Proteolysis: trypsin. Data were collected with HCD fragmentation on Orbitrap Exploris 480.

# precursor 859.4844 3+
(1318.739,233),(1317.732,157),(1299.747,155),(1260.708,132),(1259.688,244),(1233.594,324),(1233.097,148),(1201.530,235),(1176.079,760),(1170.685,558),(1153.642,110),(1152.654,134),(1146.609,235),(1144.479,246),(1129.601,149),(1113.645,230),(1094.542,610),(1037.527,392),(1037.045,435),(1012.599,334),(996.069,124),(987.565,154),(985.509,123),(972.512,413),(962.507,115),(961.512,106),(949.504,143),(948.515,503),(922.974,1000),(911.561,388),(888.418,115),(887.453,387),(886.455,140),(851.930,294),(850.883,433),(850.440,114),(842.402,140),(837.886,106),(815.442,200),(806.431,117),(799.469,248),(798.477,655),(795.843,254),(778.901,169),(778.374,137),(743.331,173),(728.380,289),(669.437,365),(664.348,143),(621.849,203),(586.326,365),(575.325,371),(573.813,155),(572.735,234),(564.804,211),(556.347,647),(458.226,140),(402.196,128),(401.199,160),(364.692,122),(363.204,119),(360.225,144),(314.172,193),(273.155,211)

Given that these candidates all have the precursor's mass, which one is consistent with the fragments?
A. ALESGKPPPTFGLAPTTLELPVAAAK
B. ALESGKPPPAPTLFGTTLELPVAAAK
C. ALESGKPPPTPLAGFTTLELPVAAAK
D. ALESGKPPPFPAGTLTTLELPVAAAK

B, which is ALESGKPPPAPTLFGTTLELPVAAAK. Series b and y, matched ions: 12 for A, 18 for B, 15 for C and 12 for D.

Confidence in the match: firm
Assigned peaks:
360.225	y4
556.347	y6
669.437	y7
798.477	y8
911.561	y9
1012.599	y10
1113.645	y11
1170.685	y12
1317.732	y13
996.069	y20 2+
314.172	b3
401.199	b4
458.226	b5
586.326	b6
948.515	b10
1146.609	b12
573.813	b12 2+
1259.688	b13
1152.654	y12-H2O
1153.642	y12-NH3
1299.747	y13-H2O
987.565	y20-NH3 2+
1129.601	b12-NH3
564.804	b12-H2O 2+
621.849	b13-NH3 2+
273.155	internal-SGK
363.204	internal-PPPA
1318.739	y13 iso1